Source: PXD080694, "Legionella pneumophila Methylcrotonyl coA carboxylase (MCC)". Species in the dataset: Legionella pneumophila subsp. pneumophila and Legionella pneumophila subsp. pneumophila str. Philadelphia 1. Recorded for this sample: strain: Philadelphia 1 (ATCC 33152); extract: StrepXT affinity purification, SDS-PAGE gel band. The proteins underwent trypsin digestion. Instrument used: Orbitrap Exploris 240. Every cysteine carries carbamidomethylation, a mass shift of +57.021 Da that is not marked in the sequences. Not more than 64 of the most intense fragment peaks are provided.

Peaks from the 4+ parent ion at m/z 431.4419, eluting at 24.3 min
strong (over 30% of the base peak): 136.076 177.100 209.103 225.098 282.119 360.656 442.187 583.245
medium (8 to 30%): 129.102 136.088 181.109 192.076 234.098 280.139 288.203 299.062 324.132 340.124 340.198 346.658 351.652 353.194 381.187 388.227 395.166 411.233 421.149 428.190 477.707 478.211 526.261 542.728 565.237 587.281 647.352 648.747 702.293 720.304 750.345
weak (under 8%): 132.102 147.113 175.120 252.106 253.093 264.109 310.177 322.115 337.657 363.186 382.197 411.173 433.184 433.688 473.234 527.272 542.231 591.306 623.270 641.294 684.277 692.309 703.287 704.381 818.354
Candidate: HSGVSDHYAENDAHAL
Chance of being right: 99%
Chemical formula: C72H103N23O27
Theoretical neutral mass: 1721.7394 Da
Explained intensity: 65%
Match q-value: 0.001
Protein's organism: Legionella pneumophila
Termini: one end was not made by the enzyme
Order taken from the database: H1-S2, S5-D6, H14-A15
Ion assignments: 136.076 imm Y, 360.656 b7++, 209.103 int(AH), 583.245 b6, 225.098 b2, 442.187 b8++, 282.119 b3, 720.304 b7, 411.233 y4, 340.198 y3, 477.707 b9++, 526.261 y5, 381.187 b4, 280.139 int(AHA), 351.652 b7-H2O++, 340.124 int(SDH), 324.132 int(DAH), 702.293 b7-H2O, 181.109 int(AH-CO), 395.166 int(DAHA), 565.237 b6-H2O, 353.194 a4, 253.093 int(DH), 692.309 a7, 264.109 b3-H2O, 322.115 int(SDH-H2O), 433.688 b8-H2O++ isotope, 433.184 b8-H2O++, 542.231 b10++, 132.102 y1